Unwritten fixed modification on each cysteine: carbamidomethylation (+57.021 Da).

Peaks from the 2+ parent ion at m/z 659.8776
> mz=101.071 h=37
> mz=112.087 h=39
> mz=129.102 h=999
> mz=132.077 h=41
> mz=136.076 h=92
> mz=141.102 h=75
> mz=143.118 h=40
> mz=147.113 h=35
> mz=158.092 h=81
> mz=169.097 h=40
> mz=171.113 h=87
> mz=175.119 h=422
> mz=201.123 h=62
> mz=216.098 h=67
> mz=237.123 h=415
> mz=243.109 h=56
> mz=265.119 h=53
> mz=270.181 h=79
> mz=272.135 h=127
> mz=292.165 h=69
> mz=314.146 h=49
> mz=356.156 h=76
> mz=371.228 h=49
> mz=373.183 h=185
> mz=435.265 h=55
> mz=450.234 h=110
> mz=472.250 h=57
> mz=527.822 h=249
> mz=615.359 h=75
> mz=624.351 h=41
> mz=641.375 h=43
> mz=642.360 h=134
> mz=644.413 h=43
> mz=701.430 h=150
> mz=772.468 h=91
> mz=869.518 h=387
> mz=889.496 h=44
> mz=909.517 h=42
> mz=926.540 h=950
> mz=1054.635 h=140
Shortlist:
* TYKGPAGGVITVR (secure)
Chemical formula: C59H99N17O17; Calculated monoisotopic mass: 1317.7405 Da; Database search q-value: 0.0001; Taxon: Neurospora crassa
Marked peaks: R-NH3 immonium = 112.087, Y immonium = 136.076, internal PA-CO = 141.102, y_1-NH3 = 158.092, internal PA = 169.097, y_1 = 175.119, internal TV = 201.123, a_2 = 237.123, b_2 = 265.119, internal GVI = 270.181, internal YK = 292.165, internal GVIT = 371.228, y_9++ = 435.265, b_4 = 450.234, y_11++ = 527.822, y_6 = 644.413, y_7 = 701.430, y_8 = 772.468, y_9 = 869.518, y_10-NH3 = 909.517, y_10 = 926.540, y_11 = 1054.635

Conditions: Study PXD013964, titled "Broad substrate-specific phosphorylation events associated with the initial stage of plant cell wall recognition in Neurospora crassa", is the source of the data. Material from Neurospora crassa was analysed. Sample conditions: strain: FGSC 2489; genotype: wild type; medium: Vogel's salts, pre-grown on 2% sucrose; treatment: glucomannodextrins; dose: 2 mM; time: 2 minute. Digest: trypsin. The experiment used Q Exactive as its mass spectrometer.